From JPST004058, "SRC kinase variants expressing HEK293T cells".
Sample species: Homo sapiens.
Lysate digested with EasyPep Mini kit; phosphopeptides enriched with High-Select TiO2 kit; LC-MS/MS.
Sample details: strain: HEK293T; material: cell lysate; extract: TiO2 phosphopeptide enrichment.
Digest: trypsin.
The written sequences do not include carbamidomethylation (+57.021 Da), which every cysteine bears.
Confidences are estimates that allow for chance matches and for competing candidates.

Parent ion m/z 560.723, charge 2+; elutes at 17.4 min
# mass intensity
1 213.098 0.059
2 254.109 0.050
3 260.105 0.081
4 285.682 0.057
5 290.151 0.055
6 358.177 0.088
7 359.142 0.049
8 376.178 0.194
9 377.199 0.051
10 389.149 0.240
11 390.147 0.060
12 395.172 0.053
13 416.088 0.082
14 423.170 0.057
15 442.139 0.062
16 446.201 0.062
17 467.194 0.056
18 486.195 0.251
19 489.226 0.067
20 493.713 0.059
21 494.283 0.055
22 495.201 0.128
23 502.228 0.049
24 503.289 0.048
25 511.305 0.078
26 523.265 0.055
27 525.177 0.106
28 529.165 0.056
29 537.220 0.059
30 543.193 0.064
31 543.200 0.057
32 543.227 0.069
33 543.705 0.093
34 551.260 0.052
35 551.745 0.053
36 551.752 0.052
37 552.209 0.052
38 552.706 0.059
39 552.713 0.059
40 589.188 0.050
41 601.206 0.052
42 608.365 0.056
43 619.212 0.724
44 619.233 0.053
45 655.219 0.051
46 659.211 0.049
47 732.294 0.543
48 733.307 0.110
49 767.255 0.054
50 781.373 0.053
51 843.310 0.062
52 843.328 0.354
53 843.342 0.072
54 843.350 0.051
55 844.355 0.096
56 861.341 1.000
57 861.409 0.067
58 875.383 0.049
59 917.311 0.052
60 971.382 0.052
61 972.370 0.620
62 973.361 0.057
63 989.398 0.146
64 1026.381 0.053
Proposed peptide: MQELY(ph)GDGK, very strong, 99%
PTMs: phosphorylation on Y5
Chemical formula: C44H70N11O19PS
Theoretical neutral mass: 1119.4308 Da
Intensity explained: 65%
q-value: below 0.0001
Fragment ions: 260.11 -> b2; 358.18 -> y4-H2O; 376.18 -> y4; 389.15 -> b3; 416.09 -> internal-Y(ph)GD; 486.20 -> y8-H2O²⁺; 495.20 -> y8²⁺; 502.23 -> b4; 529.17 -> internal-LY(ph)GD; 552.21 -> p-NH3²⁺; 552.71 -> p-NH3²⁺ M+1; 552.71 -> p-NH3²⁺ M+1; 601.21 -> y5-H2O; 619.21 -> y5; 732.29 -> y6; 843.33 -> y7-H2O; 861.34 -> y7; 917.31 -> b7; 971.38 -> y8-H2O; 972.37 -> y8-NH3; 989.40 -> y8